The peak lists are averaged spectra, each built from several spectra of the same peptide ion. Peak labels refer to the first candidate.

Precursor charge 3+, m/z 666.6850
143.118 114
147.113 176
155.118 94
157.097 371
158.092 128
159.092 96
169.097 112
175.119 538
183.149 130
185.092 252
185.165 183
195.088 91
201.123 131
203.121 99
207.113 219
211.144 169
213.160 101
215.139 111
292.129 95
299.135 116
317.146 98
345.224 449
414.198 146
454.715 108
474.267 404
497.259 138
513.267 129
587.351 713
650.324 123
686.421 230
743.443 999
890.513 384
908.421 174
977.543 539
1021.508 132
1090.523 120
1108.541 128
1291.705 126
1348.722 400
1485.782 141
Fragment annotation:
175.119  y1 +R
345.224  y3 +GL
474.267  y4 +E
587.351  y5 +I
686.421  y6 +V
743.443  y7 +G
890.513  y8 +F
977.543  y9 +S
1291.705  y13
1348.722  y14 +G
1485.782  y15 +H
185.092  b2 +PS
414.198  b5 +GTA
513.267  b6 +V
650.324  b7 +H
908.421  b11
454.715  b11(2+)
1021.508  b12 +L
1108.541  b13 +S
158.092  y1-17
1090.523  b13-18
157.097  a2
185.165  int. VI-28
195.088  int. HG
201.123  int. LS
213.160  int. VI
292.129  int. SFG
317.146  int. SGTA
Call: PSGTAVHGGSGLSFGVIEGLR
Assignment confidence: 99%
Molecular formula: C87H140N26O28
Theoretical neutral mass: 1997.0330 Da
Matched intensity: 83%
Bond coverage: 14 of 20
Protein match: Ribosomal large subunit pseudouridine synthase C (rluC, P0AA39)
Organism: Escherichia coli
Order not fixed by the main ion series: P1-S2, G3-A5, G9-G11, G19-L20

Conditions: Species of origin: Escherichia coli. Fragmentation method: HCD.